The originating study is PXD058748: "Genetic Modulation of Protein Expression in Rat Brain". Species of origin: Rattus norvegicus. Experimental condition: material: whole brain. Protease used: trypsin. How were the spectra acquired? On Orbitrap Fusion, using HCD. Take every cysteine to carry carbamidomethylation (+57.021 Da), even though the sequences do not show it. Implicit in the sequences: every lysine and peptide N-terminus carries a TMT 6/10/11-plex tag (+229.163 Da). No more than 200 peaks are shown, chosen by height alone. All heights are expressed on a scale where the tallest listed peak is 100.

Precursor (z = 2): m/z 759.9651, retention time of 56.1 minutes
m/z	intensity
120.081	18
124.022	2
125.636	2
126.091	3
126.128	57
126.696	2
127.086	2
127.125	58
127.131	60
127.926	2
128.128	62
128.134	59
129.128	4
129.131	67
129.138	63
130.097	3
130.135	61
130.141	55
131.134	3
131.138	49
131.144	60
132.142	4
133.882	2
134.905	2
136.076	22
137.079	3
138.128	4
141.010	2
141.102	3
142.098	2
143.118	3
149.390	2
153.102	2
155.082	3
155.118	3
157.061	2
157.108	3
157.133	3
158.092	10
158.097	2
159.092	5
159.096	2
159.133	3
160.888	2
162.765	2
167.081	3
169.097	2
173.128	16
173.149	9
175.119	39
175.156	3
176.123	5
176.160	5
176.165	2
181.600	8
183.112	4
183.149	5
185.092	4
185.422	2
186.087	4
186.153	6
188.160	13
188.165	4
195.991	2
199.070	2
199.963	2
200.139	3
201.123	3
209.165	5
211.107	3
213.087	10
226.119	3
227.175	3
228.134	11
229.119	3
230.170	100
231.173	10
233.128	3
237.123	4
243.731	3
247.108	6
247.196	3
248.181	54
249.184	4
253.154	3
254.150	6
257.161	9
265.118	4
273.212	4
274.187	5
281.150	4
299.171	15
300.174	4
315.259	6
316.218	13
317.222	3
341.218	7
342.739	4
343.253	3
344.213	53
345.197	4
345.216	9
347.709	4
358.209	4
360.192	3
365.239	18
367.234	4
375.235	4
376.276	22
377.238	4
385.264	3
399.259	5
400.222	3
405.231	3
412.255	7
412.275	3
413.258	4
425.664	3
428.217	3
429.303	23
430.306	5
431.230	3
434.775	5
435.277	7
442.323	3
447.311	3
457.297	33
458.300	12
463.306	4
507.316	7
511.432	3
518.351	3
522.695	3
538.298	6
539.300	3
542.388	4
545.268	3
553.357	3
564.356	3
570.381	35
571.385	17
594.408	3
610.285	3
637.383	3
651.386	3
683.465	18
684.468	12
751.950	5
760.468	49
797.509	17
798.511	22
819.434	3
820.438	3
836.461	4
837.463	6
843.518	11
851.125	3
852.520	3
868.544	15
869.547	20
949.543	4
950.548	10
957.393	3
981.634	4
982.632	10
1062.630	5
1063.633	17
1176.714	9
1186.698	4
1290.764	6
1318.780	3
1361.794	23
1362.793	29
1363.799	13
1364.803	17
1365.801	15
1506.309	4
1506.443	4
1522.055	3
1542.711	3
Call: NLLLNALYTVR
Reliability: high
Molecular formula: C67[13C]4H120N17[15N]O18
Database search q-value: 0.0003
Source protein: Sortilin-related receptor (Sorl1, P0DSP1)
Residues: 1712-1722
Taxon: Rattus norvegicus
Observed mass: 1517.916 Da
Order not fixed by the main ion series: none
Matched peaks:
- 126.13: reporter
- 127.13: reporter
- 127.13: reporter
- 128.13: reporter
- 128.13: reporter
- 129.13: reporter
- 129.13: reporter
- 129.14: reporter
- 130.14: reporter
- 130.14: reporter
- 131.13: reporter
- 131.14: reporter
- 131.14: reporter
- 132.14: reporter iso1
- 136.08: imm. Y
- 137.08: imm. Y iso1
- 157.11: y1-H2O
- 158.09: y1-NH3
- 159.10: y1-NH3 iso1
- 175.12: y1
- 176.12: y1 iso1
- 230.17: tag ion
- 231.17: tag ion iso1
- 257.16: y2-NH3
- 274.19: y2
- 299.17: int. LNA
- 300.17: int. LNA iso1
- 316.22: a1
- 317.22: a1 iso1
- 341.22: int. LLN
- 344.21: b1
- 345.22: b1 iso1
- 358.21: y3-NH3
- 375.24: y3
- 412.26: int. LLNA
- 429.30: a2
- 430.31: a2 iso1
- 457.30: b2
- 458.30: b2 iso1
- 538.30: y4
- 539.30: y4 iso1
- 542.39: a3
- 553.36: b3-NH3
- 570.38: b3
- 571.39: b3 iso1
- 651.39: y5
- 683.47: b4
- 684.47: b4 iso1
- 797.51: b5
- 819.43: y7-NH3
- 836.46: y7
- 868.54: b6
- 949.54: y8
- 981.63: b7
- 1062.63: y9